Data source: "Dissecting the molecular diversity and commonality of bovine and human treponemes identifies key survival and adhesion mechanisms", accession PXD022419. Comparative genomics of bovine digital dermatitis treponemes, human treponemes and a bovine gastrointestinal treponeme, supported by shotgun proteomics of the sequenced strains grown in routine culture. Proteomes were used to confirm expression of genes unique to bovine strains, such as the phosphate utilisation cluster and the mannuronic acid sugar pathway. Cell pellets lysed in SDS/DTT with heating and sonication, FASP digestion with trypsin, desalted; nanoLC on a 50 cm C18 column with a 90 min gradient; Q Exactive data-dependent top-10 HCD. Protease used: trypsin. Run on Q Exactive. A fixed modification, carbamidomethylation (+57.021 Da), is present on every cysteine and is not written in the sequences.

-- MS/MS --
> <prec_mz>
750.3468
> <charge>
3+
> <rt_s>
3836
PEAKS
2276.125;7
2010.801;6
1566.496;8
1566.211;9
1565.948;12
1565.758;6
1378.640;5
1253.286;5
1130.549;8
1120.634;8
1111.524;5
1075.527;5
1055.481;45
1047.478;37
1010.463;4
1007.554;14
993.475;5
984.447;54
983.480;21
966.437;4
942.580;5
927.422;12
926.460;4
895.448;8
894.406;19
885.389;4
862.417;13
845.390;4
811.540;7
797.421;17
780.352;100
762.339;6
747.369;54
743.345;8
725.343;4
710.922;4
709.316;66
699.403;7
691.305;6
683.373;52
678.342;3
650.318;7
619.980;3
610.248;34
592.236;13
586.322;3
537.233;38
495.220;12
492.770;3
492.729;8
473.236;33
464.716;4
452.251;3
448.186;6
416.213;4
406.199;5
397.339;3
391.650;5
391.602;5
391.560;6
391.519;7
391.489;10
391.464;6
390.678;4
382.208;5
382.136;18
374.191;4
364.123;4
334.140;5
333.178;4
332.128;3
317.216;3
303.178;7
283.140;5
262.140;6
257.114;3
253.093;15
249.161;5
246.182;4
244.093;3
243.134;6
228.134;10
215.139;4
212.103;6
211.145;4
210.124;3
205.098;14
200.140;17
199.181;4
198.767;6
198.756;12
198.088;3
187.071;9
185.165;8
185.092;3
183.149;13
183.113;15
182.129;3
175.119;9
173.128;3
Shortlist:
- DHEIDVAFGAFGENPIGM[Oxidation]ADK | 99%
Modifications: oxidation on M18
Formula: C98H145N25O34S
Calculated monoisotopic mass: 2248.0106 Da
Precursor mass error: +3.5 ppm
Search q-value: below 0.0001
Assigned peaks:
- 780.352: b7
- 709.316: b6
- 747.369: y7
- 984.447: b9
- 683.373: y7-64
- 1055.481: b10
- 537.233: y5
- 1047.478: y10
- 610.248: b5
- 473.236: y5-64
- 983.480: y10-64
- 382.136: b3
- 797.421: y8-64
- 253.093: b2
- 205.098: int(FG)
- 592.236: b5-18
- 183.149: int(PI-28)
- 495.220: b4
- 927.422: b8
- 187.071: int(GE)
- 1130.549: y11-64
- 492.729: b9(2+)
- 650.318: y6
- 691.305: b6-18
- 243.134: int(EI)
- 212.103: int(NP)
- 448.186: int(FGEN)
- 262.140: y2
- 762.339: b7-18
- 334.140: int(FGE)
- 382.208: int(NPIG)
- 211.145: int(PI)
- 333.178: y3
- 926.460: y9-64
- 966.437: b9-18
- 374.191: y7(2+)
- 416.213: y4-64
- 364.123: b3-18
- 390.678: b7(2+)
- 215.139: int(EI-28)
- 586.322: y6-64
- 244.093: int(EN)